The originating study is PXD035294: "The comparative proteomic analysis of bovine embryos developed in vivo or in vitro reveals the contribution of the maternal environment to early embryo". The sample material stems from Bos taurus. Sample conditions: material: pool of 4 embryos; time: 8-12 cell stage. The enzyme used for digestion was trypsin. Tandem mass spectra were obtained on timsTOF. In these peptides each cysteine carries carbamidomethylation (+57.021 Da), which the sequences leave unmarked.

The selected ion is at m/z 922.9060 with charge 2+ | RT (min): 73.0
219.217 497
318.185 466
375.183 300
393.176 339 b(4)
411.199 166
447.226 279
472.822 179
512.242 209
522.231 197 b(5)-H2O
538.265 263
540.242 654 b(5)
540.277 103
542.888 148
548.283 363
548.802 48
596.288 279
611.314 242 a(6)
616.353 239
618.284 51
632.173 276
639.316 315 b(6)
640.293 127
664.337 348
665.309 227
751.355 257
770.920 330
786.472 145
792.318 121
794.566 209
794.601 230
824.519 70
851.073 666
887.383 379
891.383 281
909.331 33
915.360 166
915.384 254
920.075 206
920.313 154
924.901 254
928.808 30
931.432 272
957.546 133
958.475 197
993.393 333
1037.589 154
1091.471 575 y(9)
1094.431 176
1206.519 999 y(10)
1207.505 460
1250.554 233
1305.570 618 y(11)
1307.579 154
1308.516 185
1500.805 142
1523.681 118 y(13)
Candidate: TGYAFVDCPDDSWALK [90%]
Modified residues: only the fixed ones
Calculated monoisotopic mass: 1843.8087 Da
Matched intensity: 27%
Backbone bonds with an ion: 5 of 15
From protein: Insulin like growth factor 2 mRNA binding protein 3 (IGF2BP3, A0AAA9S0Y0)
Position in protein: 64-79
Species: Bos taurus
Order taken from the database: T1-Y3, C8-K16